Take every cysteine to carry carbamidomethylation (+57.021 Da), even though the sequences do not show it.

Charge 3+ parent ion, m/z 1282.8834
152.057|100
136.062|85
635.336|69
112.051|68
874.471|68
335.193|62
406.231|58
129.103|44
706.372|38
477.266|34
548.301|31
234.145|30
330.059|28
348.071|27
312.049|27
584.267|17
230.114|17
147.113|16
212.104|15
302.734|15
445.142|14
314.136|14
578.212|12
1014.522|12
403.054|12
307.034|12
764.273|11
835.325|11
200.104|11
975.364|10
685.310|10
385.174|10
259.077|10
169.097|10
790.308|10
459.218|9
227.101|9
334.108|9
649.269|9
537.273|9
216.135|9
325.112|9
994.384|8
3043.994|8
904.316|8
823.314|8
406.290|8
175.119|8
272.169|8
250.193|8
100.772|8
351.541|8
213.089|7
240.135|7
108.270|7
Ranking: unassigned

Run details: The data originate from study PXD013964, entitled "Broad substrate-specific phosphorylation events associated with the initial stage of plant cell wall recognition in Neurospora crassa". The sample comes from Neurospora crassa. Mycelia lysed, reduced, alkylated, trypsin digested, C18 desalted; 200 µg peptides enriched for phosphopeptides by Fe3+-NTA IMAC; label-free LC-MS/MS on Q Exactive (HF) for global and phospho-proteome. Experimental condition: strain: FGSC 2489; genotype: wild type; medium: Vogel's salts, pre-grown on 2% sucrose; treatment: D-glucose; dose: 2 mM; time: 2 minute; extract: IMAC phosphopeptide enrichment.